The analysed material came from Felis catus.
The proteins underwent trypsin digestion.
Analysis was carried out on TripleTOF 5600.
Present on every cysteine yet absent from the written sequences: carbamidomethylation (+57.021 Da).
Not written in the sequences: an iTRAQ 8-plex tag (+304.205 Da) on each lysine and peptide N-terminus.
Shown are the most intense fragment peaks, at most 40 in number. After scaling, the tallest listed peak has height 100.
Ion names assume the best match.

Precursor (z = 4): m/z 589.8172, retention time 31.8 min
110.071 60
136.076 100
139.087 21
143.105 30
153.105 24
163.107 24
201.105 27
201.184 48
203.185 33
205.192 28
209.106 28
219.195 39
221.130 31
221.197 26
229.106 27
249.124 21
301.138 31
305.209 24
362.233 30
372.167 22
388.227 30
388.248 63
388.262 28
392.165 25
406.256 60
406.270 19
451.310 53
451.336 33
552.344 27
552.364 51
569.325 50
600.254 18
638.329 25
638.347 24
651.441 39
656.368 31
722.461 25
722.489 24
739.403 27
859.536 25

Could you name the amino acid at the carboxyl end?
Lysine (K).

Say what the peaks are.
- 110.071: imm. H
- 136.076: imm. Y
- 221.130: internal TF-CO
- 249.124: internal TF
- 372.167: internal YHA
- 392.165: internal PMY
- 406.256: b_1
- 451.310: y_1
- 552.364: y_2
- 569.325: b_2
- 638.347: b_3-H2O
- 651.441: y_3
- 656.368: b_3
- 722.461: y_4
- 739.403: b_4-H2O
- 859.536: y_5

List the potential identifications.
TYSTTFTPMYHAVTK
How sure: high
Alternatives: none

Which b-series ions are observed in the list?
b1, b2 and b3.

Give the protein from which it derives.
glutathione-disulfide reductase (A0ABI7YTT1), residues 596 to 610 (not unique: other genes encoding it, 2).

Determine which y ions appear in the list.
y1, y2, y3, y4 and y5.